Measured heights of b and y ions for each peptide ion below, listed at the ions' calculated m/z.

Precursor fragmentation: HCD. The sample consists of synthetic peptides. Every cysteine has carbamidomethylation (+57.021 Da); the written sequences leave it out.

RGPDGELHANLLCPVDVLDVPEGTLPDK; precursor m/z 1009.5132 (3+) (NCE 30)
(147.113,13) "y1"
(262.140,4) "y2"
(359.193,53) "y3"
(380.198,4) "y7^2"
(472.277,13) "y4"
(630.346,14) "y6"
(717.351,100) "b13^2"
(765.878,4) "b14^2"
(797.422,10) "y15^2"
(815.412,7) "b15^2"
(856.441,95) "y8"
(872.925,17) "b16^2"
(922.460,9) "b17^2"
(955.509,25) "y9"
(979.002,4) "b18^2"
(1036.515,10) "b19^2"
(1070.536,25) "y10"
(1086.049,6) "b20^2"
(1183.620,20) "y11"
(1282.689,14) "y12"
(1397.716,9) "y13"
(1433.695,32) "b13"
(1435.716,13) "y27^2"
(1593.837,60) "y15"

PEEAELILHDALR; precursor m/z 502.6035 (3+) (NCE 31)
(175.119,19) "y1"
(227.103,35) "b2"
(306.167,56) "y5^2"
(356.145,17) "b3"
(359.240,27) "y3"
(362.709,28) "y6^2"
(419.251,12) "y7^2"
(427.182,13) "b4"
(474.267,55) "y4"
(475.793,20) "y8^2"
(540.314,12) "y9^2"
(556.225,24) "b5"
(575.833,28) "y10^2"
(611.326,100) "y5"
(640.354,54) "y11^2"
(669.309,37) "b6"
(704.875,52) "y12^2"
(724.410,90) "y6"
(782.393,12) "b7"
(837.494,40) "y7"
(950.578,16) "y8"
(1079.621,10) "y9"

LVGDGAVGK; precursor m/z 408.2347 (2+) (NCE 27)
(147.113,12) "y1"
(204.134,11) "y2"
(213.160,20) "b2"
(303.203,5) "y3"
(351.693,3) "y8^2"
(431.261,7) "y5"
(546.288,7) "y6"
(603.310,100) "y7"
(702.378,18) "y8"

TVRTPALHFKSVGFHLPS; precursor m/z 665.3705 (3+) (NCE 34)
(106.050,4) "y1"
(201.123,5) "b2"
(203.103,100) "y2"
(316.187,5) "y3"
(357.224,5) "b3"
(438.756,18) "b8^2"
(453.246,1) "y4"
(458.272,3) "b4"
(486.269,1) "y9^2"
(512.290,4) "b9^2"
(576.338,4) "b10^2"
(619.854,4) "b11^2"
(626.362,8) "b6"
(628.333,6) "y11^2"
(697.899,3) "b13^2"
(739.446,29) "b7"
(771.433,15) "b14^2"
(839.962,15) "b15^2"
(843.436,2) "y8"
(876.505,9) "b8"
(896.504,11) "b16^2"
(897.494,2) "y16^2"
(971.531,2) "y9"
(1023.573,5) "b9"
(1118.599,2) "y10"

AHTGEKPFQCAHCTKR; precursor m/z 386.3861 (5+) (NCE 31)
(175.119,46) "y1"
(209.103,100) "b2"
(282.650,8) "y4^2"
(303.214,10) "y2"
(310.151,15) "b3"
(351.179,58) "y5^2"
(386.698,25) "y6^2"
(404.262,25) "y3"
(434.719,11) "b8^2"
(435.538,10) "y10^3"
(466.713,27) "y7^2"
(496.215,14) "b5"
(530.742,12) "y8^2"
(564.292,77) "y4"
(604.277,28) "y9^2"
(652.803,17) "y10^2"
(701.351,28) "y5"
(772.388,13) "y6"
(932.419,13) "y7"